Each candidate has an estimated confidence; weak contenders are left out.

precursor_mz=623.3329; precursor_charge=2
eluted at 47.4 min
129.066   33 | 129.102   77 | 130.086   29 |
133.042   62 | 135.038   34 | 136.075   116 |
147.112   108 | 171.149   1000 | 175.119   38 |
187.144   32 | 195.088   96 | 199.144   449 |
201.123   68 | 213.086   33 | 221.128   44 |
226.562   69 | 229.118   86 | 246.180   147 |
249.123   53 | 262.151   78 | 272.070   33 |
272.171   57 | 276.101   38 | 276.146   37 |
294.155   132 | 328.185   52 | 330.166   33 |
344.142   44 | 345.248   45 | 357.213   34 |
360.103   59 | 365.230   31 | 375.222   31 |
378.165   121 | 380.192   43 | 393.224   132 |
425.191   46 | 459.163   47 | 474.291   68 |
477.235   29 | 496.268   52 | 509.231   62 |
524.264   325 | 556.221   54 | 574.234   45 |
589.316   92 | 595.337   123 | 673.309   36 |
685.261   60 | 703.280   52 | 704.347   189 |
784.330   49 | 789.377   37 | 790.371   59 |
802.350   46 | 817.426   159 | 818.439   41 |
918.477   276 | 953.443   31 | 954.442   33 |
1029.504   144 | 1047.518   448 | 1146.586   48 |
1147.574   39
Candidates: {"VVETLDDEVVK": "99%"}
Modifications: none | Calculated mass: 1244.6500 Da | Cleavages seen: 10 of 10 | Source protein: Pyruvate synthase subunit PorA (porA, A0ABX5QS07) | Species: Fervidobacterium changbaicum | Peptide ends: one end was not made by the enzyme
Marked peaks: 171.149 a2; 199.144 b2; 1047.518 y9; 524.264 y9(2+); 918.477 y8; 704.347 y6; 817.426 y7; 246.180 y2; 1029.504 y9-H2O; 147.112 y1; 589.316 y5; 229.118 internal VE; 129.102 y1-H2O; 201.123 internal VE-CO; 474.291 y4; 360.103 internal DDE; 328.185 b3; 1146.586 y10; 345.248 y3; 344.142 internal LDD; 330.166 internal VET; 130.086 y1-NH3

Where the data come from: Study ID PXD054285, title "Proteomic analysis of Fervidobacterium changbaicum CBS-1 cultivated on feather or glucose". The sample material stems from Fervidobacterium changbaicum. Sample details: strain: CBS-1; genome: CP026721. Digestion protease: trypsin. Instrument used: Orbitrap Exploris 480.